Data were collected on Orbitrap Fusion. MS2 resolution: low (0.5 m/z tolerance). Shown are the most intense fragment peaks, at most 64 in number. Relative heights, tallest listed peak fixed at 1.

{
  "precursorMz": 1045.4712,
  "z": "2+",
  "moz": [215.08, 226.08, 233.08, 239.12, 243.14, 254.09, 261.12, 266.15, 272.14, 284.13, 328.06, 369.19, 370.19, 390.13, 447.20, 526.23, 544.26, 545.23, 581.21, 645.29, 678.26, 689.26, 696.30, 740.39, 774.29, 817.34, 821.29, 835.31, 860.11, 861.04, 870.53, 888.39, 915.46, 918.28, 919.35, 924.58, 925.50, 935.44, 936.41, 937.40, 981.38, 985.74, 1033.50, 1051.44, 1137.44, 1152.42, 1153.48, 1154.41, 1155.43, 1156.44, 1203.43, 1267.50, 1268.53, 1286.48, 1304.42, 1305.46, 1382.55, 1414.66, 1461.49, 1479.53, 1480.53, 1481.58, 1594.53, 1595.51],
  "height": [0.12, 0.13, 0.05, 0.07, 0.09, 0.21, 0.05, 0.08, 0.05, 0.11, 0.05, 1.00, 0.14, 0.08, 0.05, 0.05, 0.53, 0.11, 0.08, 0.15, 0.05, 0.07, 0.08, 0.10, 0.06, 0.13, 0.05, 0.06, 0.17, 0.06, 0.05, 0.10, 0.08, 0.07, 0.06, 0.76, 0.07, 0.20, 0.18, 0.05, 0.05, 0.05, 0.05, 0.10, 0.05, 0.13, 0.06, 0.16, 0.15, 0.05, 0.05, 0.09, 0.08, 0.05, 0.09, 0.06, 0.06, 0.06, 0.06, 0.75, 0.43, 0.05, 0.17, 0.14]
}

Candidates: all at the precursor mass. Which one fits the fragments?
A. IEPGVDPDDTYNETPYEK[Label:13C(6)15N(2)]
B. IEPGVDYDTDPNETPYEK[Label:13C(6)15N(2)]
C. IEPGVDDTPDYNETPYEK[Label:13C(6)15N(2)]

It is A, IEPGVDPDDTYNETPYEK[Label:13C(6)15N(2)]. The counts of b and y ions that match are 15 for A, 12 for B and 12 for C.

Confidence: near certain, 99%
Explained peaks:
mz,ion
284.13,y2 +EK[Label:13C(6)15N(2)]
447.20,y3 +Y
544.26,y4 +P
645.29,y5 +T
774.29,y6 +E
888.39,y7 +N
1051.44,y8 +Y
1152.42,y9 +T
1267.50,y10 +D
1382.55,y11 +D
1479.53,y12 +P
740.39,y12++
1594.53,y13 +D
924.58,y16++ +PGV
243.14,b2 +IE
266.15,y2-H2O
526.23,y4-H2O
1033.50,y8-H2O
915.46,y16-H2O++
226.08,b2-NH3
215.08,a2
369.19,a4
545.23,y4 M+1
1153.48,y9 M+1
1268.53,y10 M+1
1480.53,y12 M+1
1595.51,y13 M+1